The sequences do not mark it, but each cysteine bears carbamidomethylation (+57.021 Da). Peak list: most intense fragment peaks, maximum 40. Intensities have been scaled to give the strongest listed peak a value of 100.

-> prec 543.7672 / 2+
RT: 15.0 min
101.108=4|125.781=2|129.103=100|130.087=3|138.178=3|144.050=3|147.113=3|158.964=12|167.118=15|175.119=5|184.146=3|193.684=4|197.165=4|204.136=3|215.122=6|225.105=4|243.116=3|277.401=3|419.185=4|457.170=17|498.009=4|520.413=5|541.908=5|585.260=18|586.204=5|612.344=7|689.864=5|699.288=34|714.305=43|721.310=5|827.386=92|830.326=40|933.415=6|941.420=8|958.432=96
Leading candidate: KMIESGSGAGK with a sodium ion in place of a proton (+21.982 Da) (unlocalised) (prob. 90%)
Protein match: Putative K(+)-stimulated pyrophosphate-energized sodium pump (hppA, A0AA87NN75) | Precursor neutral mass: 1085.520 Da
Marked peaks: 147.113 [y1]; 204.136 [y2]; 714.305 [y8]; 827.386 [y9]; 958.432 [y10]; 129.103 [y1-18]; 130.087 [y1-17]; 243.116 [b2-17]; 101.108 [a1]

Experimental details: The protein sample was treated with trypsin for digestion. Mass spectrometer used: Q Exactive.